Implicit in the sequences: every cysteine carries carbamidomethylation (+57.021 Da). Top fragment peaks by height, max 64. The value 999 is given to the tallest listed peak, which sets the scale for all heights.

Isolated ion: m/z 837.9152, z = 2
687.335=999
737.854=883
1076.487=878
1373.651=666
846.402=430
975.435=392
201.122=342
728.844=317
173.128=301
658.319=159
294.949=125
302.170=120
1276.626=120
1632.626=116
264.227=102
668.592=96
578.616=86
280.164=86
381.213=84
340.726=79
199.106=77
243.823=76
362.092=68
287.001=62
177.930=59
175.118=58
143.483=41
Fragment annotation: a2 (173.13); y1 (175.12); int(TP) (199.11); b2 (201.12); b3 (302.17); b4-H2O (381.21); y6 (658.32); y13(2+) (687.34); y14-H2O(2+) (728.84); y14(2+) (737.85); y8 (846.40); y9 (975.44); y10 (1076.49); b13 (1276.63); y13 (1373.65)
Assignment: TVTPTVTESTGTTSHR
Est. probability: 99%
Calculated monoisotopic mass: 1673.8220 Da; Bond coverage: 8 of 15; Order not shown by the fragments: T1-V2, P4-V6, S9-T10, G11-T13, S14-H15

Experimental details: The biological source of the sample is Homo sapiens. Peptide fragmentation: HCD.